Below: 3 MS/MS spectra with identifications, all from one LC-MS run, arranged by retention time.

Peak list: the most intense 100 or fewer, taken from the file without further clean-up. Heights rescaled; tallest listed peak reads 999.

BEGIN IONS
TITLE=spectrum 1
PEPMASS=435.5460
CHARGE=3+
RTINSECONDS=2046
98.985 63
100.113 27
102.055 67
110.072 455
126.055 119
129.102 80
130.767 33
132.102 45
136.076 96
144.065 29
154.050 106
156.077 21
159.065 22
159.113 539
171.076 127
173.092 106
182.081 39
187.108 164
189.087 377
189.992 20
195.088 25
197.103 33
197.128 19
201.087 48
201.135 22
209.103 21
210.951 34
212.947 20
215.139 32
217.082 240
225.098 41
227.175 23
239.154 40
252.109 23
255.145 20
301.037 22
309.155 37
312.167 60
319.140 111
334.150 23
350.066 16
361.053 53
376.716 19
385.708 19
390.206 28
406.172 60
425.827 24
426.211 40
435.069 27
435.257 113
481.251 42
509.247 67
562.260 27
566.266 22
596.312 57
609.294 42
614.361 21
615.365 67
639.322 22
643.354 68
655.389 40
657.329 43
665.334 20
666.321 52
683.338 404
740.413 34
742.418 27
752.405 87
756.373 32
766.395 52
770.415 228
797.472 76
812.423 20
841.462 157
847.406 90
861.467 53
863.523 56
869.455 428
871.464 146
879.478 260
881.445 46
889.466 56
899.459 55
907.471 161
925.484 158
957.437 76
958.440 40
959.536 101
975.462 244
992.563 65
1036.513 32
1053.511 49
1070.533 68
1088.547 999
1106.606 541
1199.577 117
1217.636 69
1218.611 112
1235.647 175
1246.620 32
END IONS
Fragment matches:
102.055: immonium E
110.072: immonium H
136.076: immonium Y
182.081: y1
189.087: a2
217.082: b2
319.140: y2
406.172: y3
562.260: y5
596.312: b5-H2O
609.294: y10²⁺
847.406: y7
871.464: a8
881.445: b8-H2O
899.459: b8
975.462: y8
1070.533: y9-H2O
1088.547: y9
1199.577: y10-H2O
Proposed peptide: SELQREGVSHY [very high, 99%]

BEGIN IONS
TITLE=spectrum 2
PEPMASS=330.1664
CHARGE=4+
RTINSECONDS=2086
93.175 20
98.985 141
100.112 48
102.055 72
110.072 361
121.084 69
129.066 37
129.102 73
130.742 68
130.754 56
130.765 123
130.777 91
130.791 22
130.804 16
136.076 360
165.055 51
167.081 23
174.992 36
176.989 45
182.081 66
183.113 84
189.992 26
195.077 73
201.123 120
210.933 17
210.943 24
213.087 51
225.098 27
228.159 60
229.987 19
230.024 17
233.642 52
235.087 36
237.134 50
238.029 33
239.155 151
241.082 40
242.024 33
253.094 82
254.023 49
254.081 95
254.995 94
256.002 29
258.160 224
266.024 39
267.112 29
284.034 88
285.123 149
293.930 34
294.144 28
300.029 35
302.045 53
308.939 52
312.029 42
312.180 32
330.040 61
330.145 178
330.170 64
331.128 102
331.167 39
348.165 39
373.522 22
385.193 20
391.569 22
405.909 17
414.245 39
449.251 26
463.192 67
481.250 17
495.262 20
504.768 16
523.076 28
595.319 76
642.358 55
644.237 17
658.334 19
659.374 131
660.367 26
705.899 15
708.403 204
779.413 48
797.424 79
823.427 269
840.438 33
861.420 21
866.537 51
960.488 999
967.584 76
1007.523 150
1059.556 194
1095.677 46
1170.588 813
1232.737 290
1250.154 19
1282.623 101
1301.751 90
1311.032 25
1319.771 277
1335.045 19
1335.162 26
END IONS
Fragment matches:
102.055: a1
110.072: immonium H
136.076: immonium Y
182.081: y1
225.098: int(HD-CO)
233.642: y3²⁺
237.134: int(VH)
241.082: b2-H2O
253.094: int(HD)
414.245: int(ERK)
449.251: y3-NH3
595.319: y4
708.403: y5
823.427: y6
960.488: y7
1059.556: y8
1170.588: y9-H2O
Proposed peptide: EEVHDLERKY [very high, 99%]

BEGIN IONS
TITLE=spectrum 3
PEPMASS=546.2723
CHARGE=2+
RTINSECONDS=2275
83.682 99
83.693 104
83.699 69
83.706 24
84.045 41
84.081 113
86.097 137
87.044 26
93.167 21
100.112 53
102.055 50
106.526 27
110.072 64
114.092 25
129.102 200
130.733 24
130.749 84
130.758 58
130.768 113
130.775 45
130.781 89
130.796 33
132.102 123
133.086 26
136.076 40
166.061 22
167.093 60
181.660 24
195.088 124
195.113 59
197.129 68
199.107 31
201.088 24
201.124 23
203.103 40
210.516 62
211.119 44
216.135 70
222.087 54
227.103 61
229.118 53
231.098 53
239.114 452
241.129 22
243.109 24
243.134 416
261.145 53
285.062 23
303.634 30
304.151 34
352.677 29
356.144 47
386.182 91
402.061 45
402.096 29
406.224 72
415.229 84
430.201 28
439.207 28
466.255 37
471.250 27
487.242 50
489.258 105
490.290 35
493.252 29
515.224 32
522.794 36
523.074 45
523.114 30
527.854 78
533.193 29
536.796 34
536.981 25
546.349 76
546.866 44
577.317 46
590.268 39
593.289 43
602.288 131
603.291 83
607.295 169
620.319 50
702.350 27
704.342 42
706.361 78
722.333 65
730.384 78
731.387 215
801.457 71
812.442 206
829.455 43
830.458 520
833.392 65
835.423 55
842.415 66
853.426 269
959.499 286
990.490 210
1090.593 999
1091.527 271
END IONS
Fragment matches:
84.045: immonium E-H2O
84.081: immonium K-NH3
86.097: immonium L/I
102.055: immonium E
110.072: immonium H
114.092: y1-H2O
132.102: y1
211.119: a2
239.114: b2
243.134: y2-H2O
261.145: y2
386.182: b3
490.290: y4
515.224: b4
577.317: y5
706.361: y6
835.423: y7-H2O
853.426: y7
990.490: y8
Proposed peptide: THFESKTEL [very high, 99%]
Probably mixed in: IHNQNPEEL, 2+, precursor 547.27. Ions: y4 487.242, b4 493.252, b5 607.295, b7 833.392

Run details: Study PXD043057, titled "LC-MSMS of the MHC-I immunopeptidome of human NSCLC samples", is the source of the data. The sample derives from Homo sapiens. Sample details: material: lung tumor tissue; clinical group: non-small cell lung carcinoma; extract: MHC class I immunoprecipitation (W6/32), eluted peptides. No protease was used to prepare these peptides. The experiment used orbitrap as its mass spectrometer.